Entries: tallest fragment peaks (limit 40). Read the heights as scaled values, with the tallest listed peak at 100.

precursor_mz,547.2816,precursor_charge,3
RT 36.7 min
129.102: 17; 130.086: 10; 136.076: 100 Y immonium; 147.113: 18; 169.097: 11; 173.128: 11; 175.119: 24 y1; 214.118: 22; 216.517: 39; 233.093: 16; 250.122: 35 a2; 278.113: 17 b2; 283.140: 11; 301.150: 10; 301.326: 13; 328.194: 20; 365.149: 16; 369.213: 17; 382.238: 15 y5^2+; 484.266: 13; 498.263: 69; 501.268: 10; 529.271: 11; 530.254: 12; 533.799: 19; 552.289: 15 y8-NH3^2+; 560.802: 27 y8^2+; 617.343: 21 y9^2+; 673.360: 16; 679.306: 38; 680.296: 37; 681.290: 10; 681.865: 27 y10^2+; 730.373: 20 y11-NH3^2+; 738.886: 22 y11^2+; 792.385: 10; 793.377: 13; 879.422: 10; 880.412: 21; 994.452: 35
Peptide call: YNEIQNDYLRRR - 0.99
PTMs: none; Monoisotopic mass: 1638.8227 Da; Mass error: +0.2 ppm; Intensity explained: 37%; Residues the ladder does not order: Q5-D7, Y8-R11

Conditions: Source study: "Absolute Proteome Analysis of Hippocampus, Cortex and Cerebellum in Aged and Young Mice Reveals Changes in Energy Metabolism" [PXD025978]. The sample analysed here came from Mus musculus. Conditions of this sample: strain: C57BL/10J; extract: SDS lysate, MED FASP LysC and trypsin digest. Enzyme used for proteolysis: trypsin. The mass spectrometer used was Q Exactive HF, with HCD as the fragmentation method.